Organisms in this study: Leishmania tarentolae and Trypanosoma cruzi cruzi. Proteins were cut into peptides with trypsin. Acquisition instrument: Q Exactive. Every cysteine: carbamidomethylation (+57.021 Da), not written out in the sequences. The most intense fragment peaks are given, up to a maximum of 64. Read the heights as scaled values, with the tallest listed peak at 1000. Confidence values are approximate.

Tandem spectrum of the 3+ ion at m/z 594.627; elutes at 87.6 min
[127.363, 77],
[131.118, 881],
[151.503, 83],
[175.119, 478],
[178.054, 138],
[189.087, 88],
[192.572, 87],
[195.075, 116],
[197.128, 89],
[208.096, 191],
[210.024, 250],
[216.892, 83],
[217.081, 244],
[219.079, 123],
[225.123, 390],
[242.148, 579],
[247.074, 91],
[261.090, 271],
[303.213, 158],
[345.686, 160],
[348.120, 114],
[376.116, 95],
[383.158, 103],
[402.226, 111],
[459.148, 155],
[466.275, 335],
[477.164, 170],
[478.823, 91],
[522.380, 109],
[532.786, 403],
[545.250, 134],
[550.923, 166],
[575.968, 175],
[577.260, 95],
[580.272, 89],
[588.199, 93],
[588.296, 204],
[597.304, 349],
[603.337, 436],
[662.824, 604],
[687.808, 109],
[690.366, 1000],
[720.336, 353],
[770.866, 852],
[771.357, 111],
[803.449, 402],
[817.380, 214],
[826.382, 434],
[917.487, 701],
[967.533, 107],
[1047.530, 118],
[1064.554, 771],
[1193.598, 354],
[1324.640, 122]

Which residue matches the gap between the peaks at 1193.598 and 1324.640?
gap=131.042; residue=methionine (M); residue mass=131.040

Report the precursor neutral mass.
1780.859 Da, i.e. (m/z − 1.00728) × 3.

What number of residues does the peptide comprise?
Length: 14 residues.

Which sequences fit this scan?
LQTDMEFNLSHYKR - 0.99

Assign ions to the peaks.
175.12 -> y1, 189.09 -> int. TD-CO, 217.08 -> int. TD, 219.08 -> int. DM-CO, 225.12 -> b2-NH3, 242.15 -> b2, 247.07 -> int. DM, 261.09 -> int. ME, 303.21 -> y2, 345.69 -> y5(2+), 348.12 -> int. TDM, 376.12 -> int. DME, 402.23 -> y6(2+), 466.28 -> y3, 477.16 -> int. TDME, 532.79 -> y8(2+), 588.30 -> y9-H2O(2+), 597.30 -> y9(2+), 603.34 -> y4, 662.82 -> y10(2+), 690.37 -> y5, 720.34 -> y11(2+), 770.87 -> y12(2+), 803.45 -> y6, 826.38 -> y13-NH3(2+), 917.49 -> y7, 1047.53 -> y8-NH3, 1064.55 -> y8, 1193.60 -> y9, 1324.64 -> y10

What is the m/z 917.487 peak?
Assignment for m/z 917.487: y7, i.e. the last 7 residues (NLSHYKR), charge 1+.